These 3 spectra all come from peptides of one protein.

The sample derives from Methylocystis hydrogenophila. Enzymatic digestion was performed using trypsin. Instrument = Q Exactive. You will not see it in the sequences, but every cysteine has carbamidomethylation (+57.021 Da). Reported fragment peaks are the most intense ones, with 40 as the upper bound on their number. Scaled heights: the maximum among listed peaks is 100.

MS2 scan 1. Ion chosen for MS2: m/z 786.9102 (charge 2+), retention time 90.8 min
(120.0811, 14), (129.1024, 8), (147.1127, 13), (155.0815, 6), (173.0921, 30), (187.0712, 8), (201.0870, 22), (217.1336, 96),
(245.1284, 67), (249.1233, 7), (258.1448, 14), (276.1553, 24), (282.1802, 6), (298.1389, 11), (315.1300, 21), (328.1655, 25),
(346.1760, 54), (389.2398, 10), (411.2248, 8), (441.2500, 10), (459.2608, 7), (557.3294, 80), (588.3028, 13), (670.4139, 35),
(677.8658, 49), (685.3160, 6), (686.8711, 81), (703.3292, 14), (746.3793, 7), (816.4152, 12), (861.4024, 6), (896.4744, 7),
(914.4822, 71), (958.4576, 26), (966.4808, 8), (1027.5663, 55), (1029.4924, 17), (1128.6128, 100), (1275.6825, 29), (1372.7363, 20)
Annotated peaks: 120.0811 is immonium F | 129.1024 is y1-H2O | 147.1127 is y1 | 173.0921 is a2 | 201.0870 is b2 | 217.1336 is internal PF-CO | 245.1284 is internal PF | 249.1233 is internal FT | 258.1448 is y2-H2O | 276.1553 is y2 | 282.1802 is internal LPA | 298.1389 is b3 | 328.1655 is internal PFT-H2O | 346.1760 is internal PFT | 389.2398 is y3 | 411.2248 is internal PAIE | 459.2608 is internal PFTL | 557.3294 is y5 | 588.3028 is internal PFTLE | 670.4139 is y6 | 677.8658 is y12-H2O²⁺ | 686.8711 is y12²⁺ | 703.3292 is internal PFTLED | 896.4744 is y8-H2O | 914.4822 is y8 | 1027.5663 is y9 | 1128.6128 is y10 | 1275.6825 is y11 | 1372.7363 is y12
Call: AEPFTLEDLPAIEK (high, 99%)
Another precursor seems to contribute: ADQIFLDLEDAVAPDDKEQAR/3 at m/z 787.05, with 187.0712 is b2 | 315.1300 is b3 | 746.3793 is y6 | 861.4024 is y7 | 958.4576 is y8 | 1029.4924 is y9

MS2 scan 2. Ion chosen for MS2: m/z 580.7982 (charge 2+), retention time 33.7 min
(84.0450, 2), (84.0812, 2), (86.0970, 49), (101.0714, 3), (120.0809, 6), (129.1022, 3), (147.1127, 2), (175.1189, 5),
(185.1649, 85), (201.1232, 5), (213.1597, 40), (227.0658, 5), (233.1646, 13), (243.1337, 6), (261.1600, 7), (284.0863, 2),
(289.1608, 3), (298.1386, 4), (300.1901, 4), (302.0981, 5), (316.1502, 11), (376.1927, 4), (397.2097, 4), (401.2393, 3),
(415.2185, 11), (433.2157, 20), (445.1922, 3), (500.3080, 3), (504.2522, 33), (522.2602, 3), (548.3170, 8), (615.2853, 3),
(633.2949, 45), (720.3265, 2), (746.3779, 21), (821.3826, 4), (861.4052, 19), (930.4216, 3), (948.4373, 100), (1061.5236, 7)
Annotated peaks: 84.0450 is immonium E-H2O | 86.0970 is immonium L/I | 175.1189 is y1 | 185.1649 is a2 | 201.1232 is internal LS | 213.1597 is b2 | 243.1337 is internal IE | 289.1608 is y3 | 298.1386 is internal LSD-H2O | 300.1901 is b3 | 316.1502 is internal LSD | 376.1927 is y4 | 397.2097 is b4-H2O | 415.2185 is b4 | 433.2157 is y5 | 445.1922 is internal SDIE | 504.2522 is y6 | 522.2602 is y11-H2O²⁺ | 615.2853 is y7-H2O | 633.2949 is y7 | 746.3779 is y8 | 861.4052 is y9 | 930.4216 is y10-H2O | 948.4373 is y10 | 1061.5236 is y11
Call: VLSDIEAGSGGR (high, 99%)

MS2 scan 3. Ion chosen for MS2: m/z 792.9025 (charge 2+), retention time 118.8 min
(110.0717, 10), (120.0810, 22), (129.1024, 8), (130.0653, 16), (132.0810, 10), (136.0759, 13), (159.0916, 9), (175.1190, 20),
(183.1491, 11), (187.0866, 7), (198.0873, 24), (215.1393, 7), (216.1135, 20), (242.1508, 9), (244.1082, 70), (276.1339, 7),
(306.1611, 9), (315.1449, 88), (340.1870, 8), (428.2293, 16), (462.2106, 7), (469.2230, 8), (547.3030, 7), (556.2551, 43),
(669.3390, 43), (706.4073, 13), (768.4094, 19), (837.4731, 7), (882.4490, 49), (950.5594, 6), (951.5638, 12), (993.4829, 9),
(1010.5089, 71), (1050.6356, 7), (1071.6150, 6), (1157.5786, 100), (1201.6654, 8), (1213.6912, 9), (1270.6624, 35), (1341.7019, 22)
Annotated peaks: 120.0810 is immonium F | 136.0759 is immonium Y | 159.0916 is immonium W | 175.1190 is y1 | 216.1135 is a2 | 244.1082 is b2 | 276.1339 is internal FQ | 306.1611 is y2 | 315.1449 is b3 | 428.2293 is b4 | 469.2230 is y3 | 556.2551 is y4 | 669.3390 is y5 | 768.4094 is y6 | 882.4490 is y7 | 993.4829 is y8-NH3 | 1010.5089 is y8 | 1157.5786 is y9 | 1270.6624 is y10 | 1341.7019 is y11
Call: GWALFQNVISYMR (high, 99%)

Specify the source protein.
Threonine--tRNA ligase (thrS, A0ABX6EMX5, Methylocystis rosea).

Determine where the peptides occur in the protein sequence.
AEPFTLEDLPAIEK (109-122), GWALFQNVISYMR (270-282), VLSDIEAGSGGR (449-460).

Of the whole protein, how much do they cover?
Out of 650 residues, 39; that is 6%.